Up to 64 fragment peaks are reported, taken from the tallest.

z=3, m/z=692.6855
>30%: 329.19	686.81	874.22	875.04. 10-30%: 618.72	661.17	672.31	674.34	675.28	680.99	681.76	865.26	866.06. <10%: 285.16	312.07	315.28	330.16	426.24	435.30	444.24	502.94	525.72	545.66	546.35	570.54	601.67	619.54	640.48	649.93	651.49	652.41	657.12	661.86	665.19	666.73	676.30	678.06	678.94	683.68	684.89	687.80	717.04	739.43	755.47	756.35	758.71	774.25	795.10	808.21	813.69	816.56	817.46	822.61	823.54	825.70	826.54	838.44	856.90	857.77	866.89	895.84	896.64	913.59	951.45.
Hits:
1. QRFPPETGHPSLQ[Deamidated]RDGPR | leaning, 80%
2. QRFPPETGHPSLQRDGPR with an M+1 precursor | doubtful, 15%
Measured neutral mass: 2075.035 Da
Annotation (top candidate): 874.22 [b15(2+)], 686.81 [prec-H2O(3+)], 329.19 [y3], 661.17 [y12(2+)], 674.34 [b12(2+)], 896.64 [y16(2+)], 755.47 [b6], 444.24 [y4], 426.24 [y4-H2O], 756.35 [b6 13C], 838.44 [b7-H2O], 285.16 [b2], 913.59 [b8]

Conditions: The sample was prepared from Mus musculus. Recorded for this sample: material: purified recombinant protein (ISM1-His); genotype: recombinant His-tagged Ism1; method: LC-MS, 6220 time-of-flight. Proteolysis was carried out with trypsin. Fragmentation method: CID. Fragment tolerance: 0.5 m/z.